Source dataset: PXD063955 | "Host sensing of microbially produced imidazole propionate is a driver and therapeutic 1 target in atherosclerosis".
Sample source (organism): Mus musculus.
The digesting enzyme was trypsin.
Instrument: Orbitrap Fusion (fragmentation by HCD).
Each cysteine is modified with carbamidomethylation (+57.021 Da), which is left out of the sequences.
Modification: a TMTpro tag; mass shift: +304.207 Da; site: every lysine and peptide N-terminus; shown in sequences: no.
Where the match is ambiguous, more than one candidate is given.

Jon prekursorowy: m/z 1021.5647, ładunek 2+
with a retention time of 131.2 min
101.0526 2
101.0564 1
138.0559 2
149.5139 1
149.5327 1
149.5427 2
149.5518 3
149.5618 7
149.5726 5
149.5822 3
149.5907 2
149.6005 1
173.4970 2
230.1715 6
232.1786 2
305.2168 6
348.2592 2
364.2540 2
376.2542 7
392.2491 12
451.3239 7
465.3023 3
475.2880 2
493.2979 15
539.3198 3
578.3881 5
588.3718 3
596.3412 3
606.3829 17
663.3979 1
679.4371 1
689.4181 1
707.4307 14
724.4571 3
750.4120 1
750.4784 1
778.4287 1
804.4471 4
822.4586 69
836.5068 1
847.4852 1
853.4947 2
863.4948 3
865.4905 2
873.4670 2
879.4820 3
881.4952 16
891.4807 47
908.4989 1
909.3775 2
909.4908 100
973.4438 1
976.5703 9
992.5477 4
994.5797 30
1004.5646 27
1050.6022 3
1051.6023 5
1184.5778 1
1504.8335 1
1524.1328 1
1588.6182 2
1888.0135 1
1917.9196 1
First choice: AYGPGIEPTGNMVK (fairly high, 90%)
Elemental formula: C79[13C]14H150N18[15N]4O26S
Intensity explained: 8%
Bond coverage: 7 of 13
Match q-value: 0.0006
Species: Mus musculus
Neutral mass: 2041.115 Da
Annotated peaks: [(305.22, "whole tag"), (348.26, "a1"), (376.25, "b1"), (451.32, "y1"), (539.32, "b2"), (596.34, "b3"), (750.41, "b5"), (863.49, "b6"), (992.55, "b7"), (1050.60, "y7")]